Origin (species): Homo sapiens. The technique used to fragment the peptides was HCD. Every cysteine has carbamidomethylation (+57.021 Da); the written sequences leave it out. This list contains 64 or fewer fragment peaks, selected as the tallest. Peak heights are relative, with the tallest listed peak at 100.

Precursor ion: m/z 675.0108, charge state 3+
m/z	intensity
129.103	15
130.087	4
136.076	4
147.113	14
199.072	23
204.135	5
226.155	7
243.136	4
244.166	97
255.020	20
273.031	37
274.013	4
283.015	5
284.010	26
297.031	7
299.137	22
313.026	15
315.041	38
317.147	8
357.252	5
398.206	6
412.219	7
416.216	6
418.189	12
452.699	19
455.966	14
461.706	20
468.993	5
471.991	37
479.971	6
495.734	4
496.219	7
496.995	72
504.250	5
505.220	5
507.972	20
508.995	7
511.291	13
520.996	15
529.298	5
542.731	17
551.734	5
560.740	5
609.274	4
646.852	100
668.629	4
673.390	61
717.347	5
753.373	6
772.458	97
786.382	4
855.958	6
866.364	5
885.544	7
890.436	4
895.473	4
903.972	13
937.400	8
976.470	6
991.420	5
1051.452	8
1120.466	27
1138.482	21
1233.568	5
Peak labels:
mz,ion
147.113,y1
244.166,y2
357.252,y3
673.390,y6
772.458,y7
885.544,y8
903.972,y17(2+)
866.364,b8
937.400,b9
1051.452,b10
1138.482,b11
890.436,b17(2+)
129.103,y1-18
130.087,y1-17
226.155,y2-18
199.072,b2-18
1120.466,b11-18
560.740,b11-18(2+)
1233.568,b12-18
299.137,internal SQT-18
317.147,internal SQT
416.216,internal VSQT
Rank 1: [Acetyl]-SSPENTHAANSIVSQTIPK (confident)
Calculated monoisotopic mass: 2022.0018 Da | Explained intensity: 43% | Protein's organism: Homo sapiens | Neutral mass: 2022.011 Da